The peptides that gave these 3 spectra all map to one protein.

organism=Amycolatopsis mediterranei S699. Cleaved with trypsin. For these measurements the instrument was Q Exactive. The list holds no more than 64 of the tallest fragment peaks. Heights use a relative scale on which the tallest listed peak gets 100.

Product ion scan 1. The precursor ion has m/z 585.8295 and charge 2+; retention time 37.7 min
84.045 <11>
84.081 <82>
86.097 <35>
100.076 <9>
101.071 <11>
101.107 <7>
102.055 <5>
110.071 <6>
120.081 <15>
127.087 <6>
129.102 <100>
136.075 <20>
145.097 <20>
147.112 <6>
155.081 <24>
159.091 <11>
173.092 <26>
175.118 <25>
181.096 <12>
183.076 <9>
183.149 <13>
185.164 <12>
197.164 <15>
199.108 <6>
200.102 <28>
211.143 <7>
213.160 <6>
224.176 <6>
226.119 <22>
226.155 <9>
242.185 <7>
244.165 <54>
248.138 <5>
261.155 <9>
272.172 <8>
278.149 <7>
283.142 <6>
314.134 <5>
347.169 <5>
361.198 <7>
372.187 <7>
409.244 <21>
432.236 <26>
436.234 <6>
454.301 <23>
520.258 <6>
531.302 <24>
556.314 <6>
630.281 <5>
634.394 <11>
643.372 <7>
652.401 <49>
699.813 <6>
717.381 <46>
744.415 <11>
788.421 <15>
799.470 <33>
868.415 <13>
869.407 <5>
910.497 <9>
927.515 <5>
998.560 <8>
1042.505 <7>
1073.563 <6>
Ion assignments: 147.112 is y_1+ +K, 244.165 is y_2+ +P, 454.301 is y_4+ +PI, 652.401 is y_6+ +PT, 799.470 is y_7+ +F, 998.560 is y_9+ +AQ, 173.092 is b_2+ +AT, 372.187 is b_4+ +AQ, 129.102 is y_1-H2O+, 226.155 is y_2-H2O+, 634.394 is y_6-H2O+, 910.497 is y_8-NH3+, 155.081 is b_2-H2O+, 226.119 is b_3-H2O+, 145.097 is a_2+, 347.169 is internal AQF, 409.244 is internal PTPI, 84.045 is imm(Q-NH3), 84.081 is imm(K-NH3), 86.097 is imm(L/I), 101.071 is imm(Q), 101.107 is imm(K), 120.081 is imm(F)
Proposed peptide: ATAQFPTPIPK
Est. probability: 0.99

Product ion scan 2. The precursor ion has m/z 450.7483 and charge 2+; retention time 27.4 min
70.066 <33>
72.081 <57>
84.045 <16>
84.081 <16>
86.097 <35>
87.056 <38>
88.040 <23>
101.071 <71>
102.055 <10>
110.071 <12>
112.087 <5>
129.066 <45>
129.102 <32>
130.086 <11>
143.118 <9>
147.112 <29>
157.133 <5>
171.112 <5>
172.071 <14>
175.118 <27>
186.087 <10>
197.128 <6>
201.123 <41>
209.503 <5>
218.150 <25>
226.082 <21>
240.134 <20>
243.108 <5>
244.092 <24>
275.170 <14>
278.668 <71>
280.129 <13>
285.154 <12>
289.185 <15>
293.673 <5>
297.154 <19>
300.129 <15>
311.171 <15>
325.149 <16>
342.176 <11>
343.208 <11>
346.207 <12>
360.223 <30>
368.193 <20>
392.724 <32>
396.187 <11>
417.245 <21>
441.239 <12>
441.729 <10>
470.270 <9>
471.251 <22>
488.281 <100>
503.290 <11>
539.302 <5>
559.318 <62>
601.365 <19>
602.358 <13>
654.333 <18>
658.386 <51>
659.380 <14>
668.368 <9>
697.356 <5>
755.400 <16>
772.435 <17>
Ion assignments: 147.112 is y_1+ +K, 218.150 is y_2+ +A, 289.185 is y_3+ +A, 360.223 is y_4+ +A, 488.281 is y_5+ +Q, 601.365 is y_6+ +I, 658.386 is y_7+ +G, 772.435 is y_8+ +N, 129.066 is b_2+ +GA, 243.108 is b_3+ +N, 300.129 is b_4+ +G, 129.102 is y_1-H2O+, 130.086 is y_1-NH3+, 201.123 is y_2-NH3+, 471.251 is y_5-NH3+, 755.400 is y_8-NH3+, 226.082 is b_3-NH3+, 396.187 is b_5-NH3+, 101.071 is a_2+, 143.118 is internal GI-CO, 171.112 is internal GI, 172.071 is internal NG, 186.087 is internal AN, 285.154 is internal NGI, 342.176 is internal QAAA, 84.045 is imm(Q-NH3), 84.081 is imm(K-NH3), 86.097 is imm(L/I), 87.056 is imm(N)
Proposed peptide: GANGIQAAAK
Est. probability: 0.99

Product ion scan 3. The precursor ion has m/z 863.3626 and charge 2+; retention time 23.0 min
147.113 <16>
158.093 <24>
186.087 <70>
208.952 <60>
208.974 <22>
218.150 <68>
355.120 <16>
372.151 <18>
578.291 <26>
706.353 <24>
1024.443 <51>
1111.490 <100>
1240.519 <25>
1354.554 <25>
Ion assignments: 147.113 is y_1+ +K, 218.150 is y_2+ +A, 578.291 is y_5+ +C(cam)TV, 706.353 is y_6+ +Q, 1024.443 is y_9+ +C(cam)GT, 1111.490 is y_10+ +S, 1240.519 is y_11+ +E, 1354.554 is y_12+ +N, 186.087 is b_2+ +NA, 372.151 is b_4+ +GE, 355.120 is b_4-NH3+, 158.093 is a_2+
Proposed peptide: NAGENESC(cam)GTQC(cam)TVAK
Est. probability: 0.99

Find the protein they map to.
Penicillin binding protein (RAM_47625, A0A9R0PB82).

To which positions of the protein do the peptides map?
GANGIQAAAK (343-352), ATAQFPTPIPK (409-419), NAGENESCGTQCTVAK (571-586).

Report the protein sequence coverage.
A total of 37 of 891 residues (4%).